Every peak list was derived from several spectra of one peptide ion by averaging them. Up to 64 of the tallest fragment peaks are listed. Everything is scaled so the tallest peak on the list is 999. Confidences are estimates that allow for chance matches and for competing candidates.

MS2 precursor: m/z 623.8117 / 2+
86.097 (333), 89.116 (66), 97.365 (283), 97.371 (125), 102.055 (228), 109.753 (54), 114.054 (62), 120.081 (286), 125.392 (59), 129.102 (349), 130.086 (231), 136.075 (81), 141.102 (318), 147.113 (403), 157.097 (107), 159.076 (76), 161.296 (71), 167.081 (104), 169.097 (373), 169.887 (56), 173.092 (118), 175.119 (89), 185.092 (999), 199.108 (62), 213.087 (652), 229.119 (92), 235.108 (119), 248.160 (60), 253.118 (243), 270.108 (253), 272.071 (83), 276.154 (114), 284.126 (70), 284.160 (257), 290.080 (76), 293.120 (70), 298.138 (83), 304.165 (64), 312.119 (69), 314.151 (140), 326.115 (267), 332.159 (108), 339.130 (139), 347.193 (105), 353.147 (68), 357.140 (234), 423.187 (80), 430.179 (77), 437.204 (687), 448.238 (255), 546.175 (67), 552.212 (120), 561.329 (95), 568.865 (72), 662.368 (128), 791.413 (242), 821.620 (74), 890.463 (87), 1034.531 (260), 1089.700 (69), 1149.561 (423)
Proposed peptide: PDGSVETLTAEK
Assignment confidence: 0.99
Formula: C52H87N13O22
Calculated monoisotopic mass: 1245.6089 Da
Intensity explained: 51%
Bond coverage: 11 of 11
Residues the ladder does not order: none
Ion assignments: 86.097 is imm. L/I | 102.055 is imm. E | 129.102 is y1-H2O | 130.086 is y1-NH3 | 147.113 is y1 | 173.092 is internal TA | 185.092 is a2 | 213.087 is b2 | 229.119 is internal VE | 270.108 is b3 | 276.154 is y2 | 339.130 is b4-H2O | 347.193 is y3 | 357.140 is b4 | 448.238 is y4 | 561.329 is y5 | 662.368 is y6 | 791.413 is y7 | 1034.531 is y10 | 1149.561 is y11

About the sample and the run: This one is from Escherichia coli. The spectra were recorded with HCD fragmentation.